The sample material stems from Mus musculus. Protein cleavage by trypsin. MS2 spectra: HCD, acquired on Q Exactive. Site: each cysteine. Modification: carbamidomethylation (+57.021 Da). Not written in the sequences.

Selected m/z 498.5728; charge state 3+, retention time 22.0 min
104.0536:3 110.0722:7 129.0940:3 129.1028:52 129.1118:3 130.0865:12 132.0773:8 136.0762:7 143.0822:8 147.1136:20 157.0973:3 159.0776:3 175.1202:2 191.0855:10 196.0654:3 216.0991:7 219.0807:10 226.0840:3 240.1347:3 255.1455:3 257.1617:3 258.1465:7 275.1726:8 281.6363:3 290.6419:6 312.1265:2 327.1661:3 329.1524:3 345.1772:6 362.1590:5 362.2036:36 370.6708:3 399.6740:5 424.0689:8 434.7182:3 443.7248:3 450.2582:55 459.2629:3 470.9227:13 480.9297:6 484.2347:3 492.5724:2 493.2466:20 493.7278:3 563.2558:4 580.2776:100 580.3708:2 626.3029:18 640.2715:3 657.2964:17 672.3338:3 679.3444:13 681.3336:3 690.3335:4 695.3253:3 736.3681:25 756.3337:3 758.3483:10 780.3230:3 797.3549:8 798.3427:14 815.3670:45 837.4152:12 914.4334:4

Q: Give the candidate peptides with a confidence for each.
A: NQREETGVSMSQK - confident

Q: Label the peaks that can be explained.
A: Imm-M 104.05, y1-H2O+ 129.10, y1-NH3+ 130.09, y1+ 147.11, internal-GV 157.10, internal-TG 159.08, internal-SM-CO 191.09, internal-SQ 216.10, internal-SM 219.08, b2-NH3+ 226.08, y2-H2O+ 257.16, y2-NH3+ 258.15, y2+ 275.17, y5-H2O++ 281.64, y5++ 290.64, b5++ 329.15, y3-NH3+ 345.18, y3+ 362.20, b6-H2O++ 370.67, b7-NH3++ 399.67, precursor-H2O+++ 492.57, y4+ 493.25, y5-NH3+ 563.26, y5+ 580.28, y11++ 626.30, b5-NH3+ 640.27, b5+ 657.30, y6+ 679.34, y12-H2O++ 681.33, y12++ 690.33, y7+ 736.37, b6+ 758.35, b7-H2O+ 797.35, b7-NH3+ 798.34, b7+ 815.37, y8+ 837.42, b8+ 914.43

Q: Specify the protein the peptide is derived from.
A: Mitochondrial import inner membrane translocase subunit Tim21 (Timm21, Q8CCM6), residues 86 to 98.

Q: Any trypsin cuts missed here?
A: missed=1; after R3.

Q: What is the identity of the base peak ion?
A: The peak at m/z 580.2776 comes from y5+, that is, the last 5 residues (SMSQK), charge 1+.

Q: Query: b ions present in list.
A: b5, b6, b7 and b8.